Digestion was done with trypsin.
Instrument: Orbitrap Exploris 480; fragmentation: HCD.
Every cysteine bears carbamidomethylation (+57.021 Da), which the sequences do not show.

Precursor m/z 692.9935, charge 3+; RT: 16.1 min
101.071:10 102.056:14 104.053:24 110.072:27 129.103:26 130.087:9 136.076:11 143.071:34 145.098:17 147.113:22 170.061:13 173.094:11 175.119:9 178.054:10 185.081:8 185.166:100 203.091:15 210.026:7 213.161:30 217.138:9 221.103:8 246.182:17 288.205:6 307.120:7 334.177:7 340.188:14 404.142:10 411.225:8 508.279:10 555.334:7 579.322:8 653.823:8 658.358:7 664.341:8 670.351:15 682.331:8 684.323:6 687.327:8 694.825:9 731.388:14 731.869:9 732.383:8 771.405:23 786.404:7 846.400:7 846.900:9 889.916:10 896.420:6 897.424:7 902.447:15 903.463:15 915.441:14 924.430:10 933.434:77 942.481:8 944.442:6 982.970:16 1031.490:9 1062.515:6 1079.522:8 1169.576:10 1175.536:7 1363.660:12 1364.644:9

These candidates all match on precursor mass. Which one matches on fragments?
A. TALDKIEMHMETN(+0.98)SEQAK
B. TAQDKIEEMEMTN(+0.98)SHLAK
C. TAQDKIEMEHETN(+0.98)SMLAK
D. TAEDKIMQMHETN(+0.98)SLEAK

B; TAQDKIEEMEMTN(+0.98)SHLAK. Per candidate, the matched b and y ions number 2 for A, 10 for B, 5 for C and 2 for D.

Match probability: 98%
Peaks accounted for:
m/z 101.071: imm(Q)
m/z 102.056: imm(E)
m/z 104.053: imm(M)
m/z 110.072: imm(H)
m/z 129.103: y1-H2O
m/z 130.087: y1-NH3
m/z 145.098: a2
m/z 147.113: y1
m/z 173.094: b2
m/z 555.334: y5
m/z 670.351: y6
m/z 687.327: p-NH3+++
m/z 771.405: y7
m/z 786.404: b7
m/z 902.447: y8
m/z 915.441: b8
m/z 944.442: y16-NH3++
m/z 1031.490: y9
m/z 1175.536: b10